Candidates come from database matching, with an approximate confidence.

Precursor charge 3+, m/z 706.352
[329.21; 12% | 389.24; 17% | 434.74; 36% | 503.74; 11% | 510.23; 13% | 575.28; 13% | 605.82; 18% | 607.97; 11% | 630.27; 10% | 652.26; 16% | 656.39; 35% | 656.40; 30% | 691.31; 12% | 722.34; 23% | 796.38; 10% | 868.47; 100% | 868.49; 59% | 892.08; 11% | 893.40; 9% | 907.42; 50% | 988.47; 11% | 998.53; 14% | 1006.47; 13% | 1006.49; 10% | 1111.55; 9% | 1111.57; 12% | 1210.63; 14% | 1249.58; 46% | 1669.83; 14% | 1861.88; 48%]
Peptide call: AAISSYEGQVNEPDPAVLEK
Confidence: 90%
PTMs: none; Chemical formula: C92H145N23O34; Calculated mass: 2116.0324 Da; Cleavages seen: 7 of 19; Precursor neutral mass: 2116.034 Da; Order not fixed by the main ion series: A1-I3, S4-E7, G8-Q9, N11-E12, P13-D14, P15-V17, L18-K20
What each peak is: 868.47 = y8, 907.42 = b9, 1861.88 = y17, 1249.58 = b12, 434.74 = y8++, 656.39 = y6, 722.34 = b7, 605.82 = y11++, 389.24 = y3, 1669.83 = y15-H2O, 1210.63 = y11, 575.28 = b6-H2O, 1111.57 = y10, 988.47 = b10-H2O, 1006.49 = b10

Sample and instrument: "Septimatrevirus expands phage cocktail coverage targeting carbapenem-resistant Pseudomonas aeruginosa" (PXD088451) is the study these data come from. The digestion used trypsin. Mass spectrometer: timsTOF HT.